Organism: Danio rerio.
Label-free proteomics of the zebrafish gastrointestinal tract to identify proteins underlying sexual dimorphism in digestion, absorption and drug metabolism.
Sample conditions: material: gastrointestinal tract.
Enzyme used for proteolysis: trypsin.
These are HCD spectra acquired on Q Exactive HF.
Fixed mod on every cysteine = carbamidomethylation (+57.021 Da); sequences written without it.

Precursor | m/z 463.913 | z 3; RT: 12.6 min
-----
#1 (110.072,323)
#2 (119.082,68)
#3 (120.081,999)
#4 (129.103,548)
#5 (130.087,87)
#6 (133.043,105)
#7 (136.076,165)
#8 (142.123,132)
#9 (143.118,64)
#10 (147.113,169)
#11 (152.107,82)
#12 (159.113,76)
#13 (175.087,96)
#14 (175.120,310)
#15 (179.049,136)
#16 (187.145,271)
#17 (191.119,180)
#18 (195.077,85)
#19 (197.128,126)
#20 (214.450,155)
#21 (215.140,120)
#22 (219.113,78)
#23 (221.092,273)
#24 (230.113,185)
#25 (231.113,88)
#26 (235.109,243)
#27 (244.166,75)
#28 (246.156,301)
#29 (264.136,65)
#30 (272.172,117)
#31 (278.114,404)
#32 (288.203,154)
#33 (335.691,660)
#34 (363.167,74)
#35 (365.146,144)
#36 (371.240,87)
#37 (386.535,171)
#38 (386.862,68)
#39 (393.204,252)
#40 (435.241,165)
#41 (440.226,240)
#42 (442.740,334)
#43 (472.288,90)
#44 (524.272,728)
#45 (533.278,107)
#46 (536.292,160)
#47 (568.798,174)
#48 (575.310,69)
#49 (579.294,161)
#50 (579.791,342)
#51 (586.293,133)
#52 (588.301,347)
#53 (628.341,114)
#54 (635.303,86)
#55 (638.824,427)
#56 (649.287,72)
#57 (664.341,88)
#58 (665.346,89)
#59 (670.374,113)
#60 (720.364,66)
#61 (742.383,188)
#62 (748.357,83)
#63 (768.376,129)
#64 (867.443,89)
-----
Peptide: LTQYVDGQGRPR (prob. 99%)
Molecular formula: C59H96N20O19
Calculated monoisotopic mass: 1388.7161 Da
Backbone bonds with an ion: 8 of 11
From protein: calcium/calmodulin-dependent protein kinase (camk2b1, A0A8M9Q3H8)
Protein positions: 649-660
Species: Danio rerio
Neutral mass: 1388.717 Da
Peak identities: Imm-Y = 136.08, y1 = 175.12, a2 = 187.15, b2-H2O = 197.13, b2 = 215.14, y2 = 272.17, y6++ = 335.69, y7++ = 393.20, y8++ = 442.74, y9++ = 524.27, y10-H2O++ = 579.29, y10-NH3++ = 579.79, y10++ = 588.30, y11++ = 638.82, y6 = 670.37, b6 = 720.36, y7-NH3 = 768.38, y8-NH3 = 867.44